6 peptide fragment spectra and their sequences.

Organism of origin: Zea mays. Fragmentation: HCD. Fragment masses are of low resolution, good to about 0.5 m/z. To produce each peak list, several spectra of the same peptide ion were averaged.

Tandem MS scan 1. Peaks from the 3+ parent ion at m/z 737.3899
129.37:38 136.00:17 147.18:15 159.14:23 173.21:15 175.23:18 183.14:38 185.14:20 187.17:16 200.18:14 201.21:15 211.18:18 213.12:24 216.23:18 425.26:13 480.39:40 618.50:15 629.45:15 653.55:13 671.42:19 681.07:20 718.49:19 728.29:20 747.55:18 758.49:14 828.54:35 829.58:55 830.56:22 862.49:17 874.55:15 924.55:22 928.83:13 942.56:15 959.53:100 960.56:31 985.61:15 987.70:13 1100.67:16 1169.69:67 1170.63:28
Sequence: LVGGSALDATGVPLPDETLDAAK
ID confidence: 0.90
Fragment annotation: {"147.18": "y1", "618.50": "y6", "747.55": "y7", "862.49": "y8", "959.53": "y9", "480.39": "y9 2+", "1169.69": "y11", "213.12": "b2", "200.18": "y2-H2O", "201.21": "y2-NH3", "924.55": "b11-H2O", "185.14": "a2", "942.56": "b11 or y19 2+", "960.56": "y9 M+1", "1170.63": "y11 M+1"}

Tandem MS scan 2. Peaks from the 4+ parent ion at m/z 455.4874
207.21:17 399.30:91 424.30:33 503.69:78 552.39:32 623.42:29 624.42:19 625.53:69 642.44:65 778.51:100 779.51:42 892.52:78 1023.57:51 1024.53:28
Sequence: LQQEALIMNHELHSR
ID confidence: 0.90
Fragment annotation: {"399.30": "y3", "778.51": "y6", "892.52": "y7", "1023.57": "y8", "625.53": "y10 2+", "623.42": "y5-H2O", "552.39": "b5-H2O", "1024.53": "y8 M+1"}

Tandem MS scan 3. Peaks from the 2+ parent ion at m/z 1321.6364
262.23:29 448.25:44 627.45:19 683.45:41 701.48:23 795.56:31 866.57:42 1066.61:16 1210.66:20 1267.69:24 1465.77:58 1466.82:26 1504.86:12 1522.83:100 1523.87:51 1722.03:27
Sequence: LYTLVEMAAQGPTGGSAEAIYAGEDK
ID confidence: 0.90
Fragment annotation: {"262.23": "y2", "448.25": "y4", "795.56": "y7", "866.57": "y8", "1066.61": "y10", "1210.66": "y12", "1267.69": "y13", "1465.77": "y15", "1522.83": "y16", "1722.03": "y18", "1504.86": "y16-H2O", "701.48": "b6-H2O", "1466.82": "y15 M+1", "1523.87": "y16 M+1"}

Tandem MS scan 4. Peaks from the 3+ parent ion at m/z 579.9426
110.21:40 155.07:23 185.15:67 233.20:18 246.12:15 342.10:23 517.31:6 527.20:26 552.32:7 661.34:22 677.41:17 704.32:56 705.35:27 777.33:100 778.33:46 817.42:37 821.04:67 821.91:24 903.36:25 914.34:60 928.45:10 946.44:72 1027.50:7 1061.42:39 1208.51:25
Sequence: PGDFLFFHYSGHGTR
ID confidence: 0.99
Fragment annotation: {"527.20": "y5", "777.33": "y7", "914.34": "y8", "1061.42": "y9", "1208.51": "y10", "661.34": "y11 2+", "821.04": "y14 2+", "155.07": "b2", "677.41": "b6", "110.21": "H immonium", "778.33": "y7 M+1"}

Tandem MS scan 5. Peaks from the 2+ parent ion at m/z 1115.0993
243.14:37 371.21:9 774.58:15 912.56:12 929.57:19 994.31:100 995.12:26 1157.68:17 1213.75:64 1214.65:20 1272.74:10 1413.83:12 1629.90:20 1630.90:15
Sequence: LEPFITDTVHFVNQSILQK
ID confidence: 0.90
Fragment annotation: {"929.57": "y8", "1213.75": "y10", "1413.83": "y12", "1629.90": "y14", "994.31": "y17 2+", "243.14": "b2", "371.21": "y3-NH3", "912.56": "y8-NH3", "1272.74": "a11", "1214.65": "y10 M+1", "1630.90": "y14 M+1"}

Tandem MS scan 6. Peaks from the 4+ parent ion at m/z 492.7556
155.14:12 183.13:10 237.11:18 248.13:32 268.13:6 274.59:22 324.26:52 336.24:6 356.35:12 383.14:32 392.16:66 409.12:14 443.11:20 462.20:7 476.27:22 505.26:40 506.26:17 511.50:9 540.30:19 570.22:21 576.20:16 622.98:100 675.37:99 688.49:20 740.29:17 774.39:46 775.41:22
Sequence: LDHQVMFGEHVGIIGSTK
ID confidence: 0.90
Fragment annotation: {"248.13": "y2", "392.16": "y4", "505.26": "y5", "675.37": "y7", "774.39": "y8", "622.98": "y12 2+", "688.49": "y13 2+", "540.30": "y11-H2O 2+", "476.27": "b4-H2O", "576.20": "b5-NH3", "506.26": "y5 M+1", "775.41": "y8 M+1"}